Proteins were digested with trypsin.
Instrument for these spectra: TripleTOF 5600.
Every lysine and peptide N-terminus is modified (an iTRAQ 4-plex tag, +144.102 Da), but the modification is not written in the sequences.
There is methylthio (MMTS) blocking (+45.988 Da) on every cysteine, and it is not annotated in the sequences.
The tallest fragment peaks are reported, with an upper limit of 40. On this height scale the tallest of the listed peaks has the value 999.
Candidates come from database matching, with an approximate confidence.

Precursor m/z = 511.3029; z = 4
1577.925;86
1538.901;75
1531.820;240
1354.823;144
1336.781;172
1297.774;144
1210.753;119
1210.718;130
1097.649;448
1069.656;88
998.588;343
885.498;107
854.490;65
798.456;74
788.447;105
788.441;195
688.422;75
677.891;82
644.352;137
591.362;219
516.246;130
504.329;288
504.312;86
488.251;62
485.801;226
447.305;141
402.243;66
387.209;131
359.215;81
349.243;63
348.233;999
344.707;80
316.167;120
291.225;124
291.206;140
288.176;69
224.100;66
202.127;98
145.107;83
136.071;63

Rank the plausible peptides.
GNAEKPIVISGPSGVGK - very strong

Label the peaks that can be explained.
* 348.233 = y2
* 447.305 = y3
* 504.329 = y4
* 591.362 = y5
* 688.422 = y6
* 344.707 = y6²⁺
* 202.127 = b1
* 387.209 = b3
* 516.246 = b4
* 788.447 = b5
* 885.498 = b6
* 998.588 = b7
* 1097.649 = b8
* 1210.753 = b9
* 1297.774 = b10
* 677.891 = b11²⁺
* 1538.901 = b13
* 798.456 = b14²⁺
* 1336.781 = b11-H2O
* 288.176 = a2
* 359.215 = a3
* 1069.656 = a8
* 402.243 = int. EK

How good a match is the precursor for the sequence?
The m/z should be 511.3047 in theory, so the error is -3.5 ppm.

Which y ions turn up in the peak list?
y2, y3, y4, y5 and y6.